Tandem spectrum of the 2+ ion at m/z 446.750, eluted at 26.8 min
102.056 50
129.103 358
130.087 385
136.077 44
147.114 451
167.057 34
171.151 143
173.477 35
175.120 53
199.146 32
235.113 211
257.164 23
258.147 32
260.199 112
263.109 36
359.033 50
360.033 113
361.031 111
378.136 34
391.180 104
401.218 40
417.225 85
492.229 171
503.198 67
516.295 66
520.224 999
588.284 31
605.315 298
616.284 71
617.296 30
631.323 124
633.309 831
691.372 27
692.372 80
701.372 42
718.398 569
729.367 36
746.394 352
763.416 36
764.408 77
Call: RAM[Dioxidation]ELLK
Reliability: 80%
Alternative assignments: another sequence or form (20%)
Peak identities:
102.056 50 imm E
129.103 358 y1-H2O
130.087 385 y1-NH3
136.077 44 none
147.114 451 y1
167.057 34 none
171.151 143 none
173.477 35 none
175.120 53 none
199.146 32 none
235.113 211 none
257.164 23 none
258.147 32 none
260.199 112 y2
263.109 36 none
359.033 50 none
360.033 113 none
361.031 111 none
378.136 34 none
391.180 104 b3
401.218 40 none
417.225 85 none
492.229 171 a4
503.198 67 b4-NH3
516.295 66 none
520.224 999 b4
588.284 31 none
605.315 298 a5
616.284 71 b5-NH3
617.296 30 none
631.323 124 none
633.309 831 b5
691.372 27 none
692.372 80 none
701.372 42 none
718.398 569 a6
729.367 36 b6-NH3
746.394 352 b6
763.416 36 none
764.408 77 none

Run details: The material is from Sus scrofa. Recorded for this sample: material: small intestinal submucosa; treatment: decellularized (commercial). Digestion protease: trypsin. MS instrument: Orbitrap Fusion.